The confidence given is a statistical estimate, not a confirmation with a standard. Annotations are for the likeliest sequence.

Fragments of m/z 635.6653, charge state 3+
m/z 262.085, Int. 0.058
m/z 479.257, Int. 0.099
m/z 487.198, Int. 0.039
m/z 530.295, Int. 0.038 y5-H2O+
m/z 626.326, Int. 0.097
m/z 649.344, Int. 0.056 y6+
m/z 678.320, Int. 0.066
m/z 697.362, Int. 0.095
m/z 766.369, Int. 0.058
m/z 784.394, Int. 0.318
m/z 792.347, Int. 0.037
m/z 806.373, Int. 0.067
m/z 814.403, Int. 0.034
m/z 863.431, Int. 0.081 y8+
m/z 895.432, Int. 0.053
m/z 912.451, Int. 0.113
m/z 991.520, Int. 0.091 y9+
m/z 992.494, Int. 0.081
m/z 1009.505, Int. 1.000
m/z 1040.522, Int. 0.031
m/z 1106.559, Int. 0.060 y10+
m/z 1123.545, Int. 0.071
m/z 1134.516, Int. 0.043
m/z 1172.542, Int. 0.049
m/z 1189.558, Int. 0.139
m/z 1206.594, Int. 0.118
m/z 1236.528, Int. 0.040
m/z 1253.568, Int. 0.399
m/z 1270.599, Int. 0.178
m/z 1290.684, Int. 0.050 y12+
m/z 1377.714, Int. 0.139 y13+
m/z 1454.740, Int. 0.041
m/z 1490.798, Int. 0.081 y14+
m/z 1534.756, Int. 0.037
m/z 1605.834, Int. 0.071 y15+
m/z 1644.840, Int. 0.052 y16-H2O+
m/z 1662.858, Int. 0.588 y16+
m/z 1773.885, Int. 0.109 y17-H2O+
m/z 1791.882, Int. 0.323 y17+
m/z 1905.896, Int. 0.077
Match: LEGDLSLADKDVTAKDSK (confidence 0.99)
Elemental formula: C80H137N21O32
Mass error: +0.1 ppm
Intensity explained: 34%
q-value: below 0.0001
Organism: Homo sapiens
Order not shown by the fragments: L7-A8, D11-V12, T13-K18
Probable second peptide in the scan: M(+15.99)NPQSAFFQGK [z=2] - b2+ (262.085) | y4+ (479.257) | b4+ (487.198) | y5+ (626.326) | y6+ (697.362) | y7+ (784.394) | y8+ (912.451) | y9+ (1009.505) | y10+ (1123.545)

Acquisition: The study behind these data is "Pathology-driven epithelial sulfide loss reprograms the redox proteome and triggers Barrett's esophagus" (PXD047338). The sample is from Homo sapiens. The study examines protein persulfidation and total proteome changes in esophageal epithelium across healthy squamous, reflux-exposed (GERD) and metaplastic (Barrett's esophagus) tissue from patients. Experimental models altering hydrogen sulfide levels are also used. Recorded for this sample: material: esophageal biopsy. The peptides result from digestion with trypsin. Source instrument: timsTOF Pro 2.